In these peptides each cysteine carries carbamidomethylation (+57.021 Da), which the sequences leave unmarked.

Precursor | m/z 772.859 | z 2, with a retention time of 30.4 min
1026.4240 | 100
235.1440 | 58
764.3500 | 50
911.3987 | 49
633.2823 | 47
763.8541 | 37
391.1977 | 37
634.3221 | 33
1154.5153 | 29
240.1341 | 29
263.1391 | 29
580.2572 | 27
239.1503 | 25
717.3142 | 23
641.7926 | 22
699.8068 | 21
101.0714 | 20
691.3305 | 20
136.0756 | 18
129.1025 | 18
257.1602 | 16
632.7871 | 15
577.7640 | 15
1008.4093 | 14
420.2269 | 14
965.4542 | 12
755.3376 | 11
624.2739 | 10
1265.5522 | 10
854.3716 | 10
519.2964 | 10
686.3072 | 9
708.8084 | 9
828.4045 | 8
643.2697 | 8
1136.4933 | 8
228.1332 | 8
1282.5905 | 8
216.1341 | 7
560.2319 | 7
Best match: YVQKDGHHCCLK (prob. 99%)
PTMs: only the fixed ones | Calculated mass: 1543.7024 Da | Measured neutral mass: 1543.703 Da | Stretches of unproven order: Y1-V2
Fragment ions: 101.0714: Q immonium; 129.1025: y1-18; 136.0756: Y immonium; 228.1332: int(VQ); 235.1440: a2; 257.1602: int(QK); 263.1391: b2; 391.1977: b3; 420.2269: y3; 519.2964: b4; 577.7640: y9^2; 580.2572: y4; 632.7871: y10-18^2; 633.2823: y10-17^2; 634.3221: b5; 641.7926: y10^2; 643.2697: b10^2; 691.3305: b6; 699.8068: b11^2; 717.3142: y5; 763.8541: precursor-18^2; 764.3500: precursor-17^2; 828.4045: b7; 854.3716: y6; 911.3987: y7; 965.4542: b8; 1008.4093: y8-18; 1026.4240: y8; 1136.4933: y9-18; 1154.5153: y9; 1265.5522: y10-17; 1282.5905: y10

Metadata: Source organism: Homo sapiens. Proteolytic enzyme: trypsin. MS/MS fragmentation: HCD.